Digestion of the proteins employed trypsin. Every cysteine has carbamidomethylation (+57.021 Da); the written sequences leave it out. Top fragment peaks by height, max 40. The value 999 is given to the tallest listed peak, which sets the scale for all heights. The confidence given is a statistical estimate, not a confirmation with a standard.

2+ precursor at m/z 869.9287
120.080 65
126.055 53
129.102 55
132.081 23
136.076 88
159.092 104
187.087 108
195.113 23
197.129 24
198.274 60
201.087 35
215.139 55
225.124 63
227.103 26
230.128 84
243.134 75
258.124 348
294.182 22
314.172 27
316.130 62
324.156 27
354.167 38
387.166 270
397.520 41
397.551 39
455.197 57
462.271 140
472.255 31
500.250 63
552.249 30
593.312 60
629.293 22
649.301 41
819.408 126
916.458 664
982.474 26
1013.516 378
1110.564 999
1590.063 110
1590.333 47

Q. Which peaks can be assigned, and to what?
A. y2 +FK 294.182, y4 +PA 462.271, y5 +M 593.312, y7 +PE 819.408, y8 +P 916.458, y9 +P 1013.516, y10 +P 1110.564, b2 +AW 258.124, b3 +E 387.166, b4 +L 500.250, b5 +E 629.293, y1-H2O 129.102, a2 230.128, a4 472.255, PP internal 195.113, EL-CO internal 215.139, EL-H2O internal 225.124, EP internal 227.103, EL internal 243.134, WE internal 316.130, EPP internal 324.156, PPEM internal 455.197, PPPEM internal 552.249, PPPPEM internal 649.301, immonium F 120.080, immonium W 159.092

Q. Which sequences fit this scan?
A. AWELEPPPPEMPAFK, 99%